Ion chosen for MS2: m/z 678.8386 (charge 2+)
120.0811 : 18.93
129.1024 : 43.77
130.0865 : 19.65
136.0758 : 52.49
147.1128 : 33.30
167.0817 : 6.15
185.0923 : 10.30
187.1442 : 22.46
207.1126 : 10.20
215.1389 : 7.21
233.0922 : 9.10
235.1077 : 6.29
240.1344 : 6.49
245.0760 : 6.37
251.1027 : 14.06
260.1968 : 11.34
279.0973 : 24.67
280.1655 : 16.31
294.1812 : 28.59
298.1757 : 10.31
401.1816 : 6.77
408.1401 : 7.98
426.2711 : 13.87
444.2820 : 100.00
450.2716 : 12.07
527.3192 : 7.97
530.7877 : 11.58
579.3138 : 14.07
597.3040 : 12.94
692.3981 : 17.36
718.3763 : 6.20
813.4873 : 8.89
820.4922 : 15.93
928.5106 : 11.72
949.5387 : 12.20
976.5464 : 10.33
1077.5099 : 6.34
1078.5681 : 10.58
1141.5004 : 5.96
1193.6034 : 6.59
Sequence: YDEEKLEGVFK - 0.99
Mods: none; Formula: C62H93N13O21; Precursor mass error: +1.3 ppm; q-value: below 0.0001; Protein: DUF262 domain-containing protein (HCBAA847_0288, A0AAI8ML04); Position in protein: 345-355; Protein's organism: Helicobacter cinaedi
Peak identities: imm. F (120.0811) | y1-H2O (129.1024) | y1-NH3 (130.0865) | imm. Y (136.0758) | y1 (147.1128) | internal DE (245.0760) | a2 (251.1027) | b2 (279.0973) | y2 (294.1812) | b3 (408.1401) | y4 (450.2716) | y9-H2O^2+ (530.7877) | y5 (579.3138) | y10^2+ (597.3040) | y6 (692.3981) | y7 (820.4922) | y8 (949.5387) | y9 (1078.5681) | y10 (1193.6034)

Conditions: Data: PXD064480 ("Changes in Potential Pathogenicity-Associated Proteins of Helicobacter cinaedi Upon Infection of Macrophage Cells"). Sample origin: Helicobacter cinaedi CCUG 18818 = ATCC BAA-847. Sample conditions: strain: ATCC BAA-847. The peptides result from digestion with trypsin. Instrument | Q Exactive HF.